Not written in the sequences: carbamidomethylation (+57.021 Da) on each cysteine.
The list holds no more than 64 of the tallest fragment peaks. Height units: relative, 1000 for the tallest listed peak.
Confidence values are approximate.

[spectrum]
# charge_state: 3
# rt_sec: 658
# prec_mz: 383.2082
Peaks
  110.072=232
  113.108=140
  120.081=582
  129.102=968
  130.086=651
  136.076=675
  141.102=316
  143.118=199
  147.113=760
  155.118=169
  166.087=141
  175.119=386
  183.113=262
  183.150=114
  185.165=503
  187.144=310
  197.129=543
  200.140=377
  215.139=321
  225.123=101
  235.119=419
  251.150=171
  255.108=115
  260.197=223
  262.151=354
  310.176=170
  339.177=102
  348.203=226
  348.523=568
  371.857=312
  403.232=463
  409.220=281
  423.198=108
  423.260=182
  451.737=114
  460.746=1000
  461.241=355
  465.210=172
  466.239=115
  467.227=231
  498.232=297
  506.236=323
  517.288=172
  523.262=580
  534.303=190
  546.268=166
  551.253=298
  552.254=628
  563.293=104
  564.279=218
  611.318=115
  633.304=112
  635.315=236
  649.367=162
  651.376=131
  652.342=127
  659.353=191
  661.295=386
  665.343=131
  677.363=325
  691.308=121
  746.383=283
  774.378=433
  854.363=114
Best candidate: NLDRPEYLK (99%)
Elemental formula: C51H82N14O16
Calculated mass: 1146.6033 Da
Precursor error: -0.5 ppm
Explained intensity: 31%
Bond coverage: 6 of 8
Protein: Large ribosomal subunit protein uL16 (RPL10, P41805)
Residues: 175-183
Organism: Saccharomyces cerevisiae
Measured neutral mass: 1146.603 Da
Peak identities:
y1-H2O: 129.102
y1-NH3: 130.086
imm(Y): 136.076
y1: 147.113
a2: 200.140
y2: 260.197
y6++: 403.232
y3: 423.260
y7-H2O++: 451.737
y7++: 460.746
internal DRPE: 498.232
y8++: 517.288
internal RPEY: 546.268

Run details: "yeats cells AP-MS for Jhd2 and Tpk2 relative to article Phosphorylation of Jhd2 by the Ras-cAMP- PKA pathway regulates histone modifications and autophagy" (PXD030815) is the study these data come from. Organism of origin: Saccharomyces cerevisiae. Experimental condition: material: affinity-purified protein complexes from cell lysate; medium: YPD rich medium; time: grown to OD600 1.0; extract: anti-FLAG or IgG bead affinity purification, on-bead trypsin digest. Peptides were generated by digestion with trypsin. Instrument: Q Exactive HF; fragmentation: HCD.